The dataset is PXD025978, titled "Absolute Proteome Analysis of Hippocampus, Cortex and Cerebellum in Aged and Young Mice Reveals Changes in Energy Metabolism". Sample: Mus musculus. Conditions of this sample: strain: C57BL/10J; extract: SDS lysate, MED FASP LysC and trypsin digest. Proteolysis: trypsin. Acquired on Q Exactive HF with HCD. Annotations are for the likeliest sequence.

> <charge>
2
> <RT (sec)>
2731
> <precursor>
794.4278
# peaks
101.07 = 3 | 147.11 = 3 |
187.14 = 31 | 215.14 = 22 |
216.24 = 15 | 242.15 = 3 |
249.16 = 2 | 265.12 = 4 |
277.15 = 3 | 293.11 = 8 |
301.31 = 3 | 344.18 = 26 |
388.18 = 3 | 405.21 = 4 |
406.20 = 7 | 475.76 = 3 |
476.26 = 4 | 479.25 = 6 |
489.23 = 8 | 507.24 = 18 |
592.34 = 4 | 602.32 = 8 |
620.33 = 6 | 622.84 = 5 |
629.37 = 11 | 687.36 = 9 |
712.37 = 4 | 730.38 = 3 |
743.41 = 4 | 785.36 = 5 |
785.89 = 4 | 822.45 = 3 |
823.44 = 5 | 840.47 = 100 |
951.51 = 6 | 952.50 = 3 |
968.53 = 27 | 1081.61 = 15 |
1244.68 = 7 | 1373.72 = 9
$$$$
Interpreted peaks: imm Q 101.07, y1 147.11, a2 187.14, b2 215.14, internal-LQ 242.15, internal-YL-CO 249.16, internal-EY-CO 265.12, internal-YL 277.15, internal-EY 293.11, b3 344.18, internal-IEY-H2O 388.18, internal-YLQ 405.21, internal-IEY 406.20, y9-H2O++ 475.76, y9-NH3++ 476.26, a4 479.25, b4-H2O 489.23, b4 507.24, a5 592.34, b5-H2O 602.32, b5 620.33, y11++ 622.84, y6 629.37, y12++ 687.36, b13-H2O++ 712.37, b6-H2O 730.38, y7 743.41, y8-NH3 823.44, y8 840.47, y9-NH3 951.51, y9 968.53, y10 1081.61, y11 1244.68, y12 1373.72
Candidate peptides:
1) TIEYLQPNPASRAK (high, 99%)
PTMs: none
Formula: C70H114N20O22
Theoretical neutral mass: 1586.8417 Da
Error: -0.4 ppm
Backbone bonds with an ion: 8 of 13
Neutral mass: 1586.841 Da
Residues whose order the peaks leave open: T1-I2, P9-A13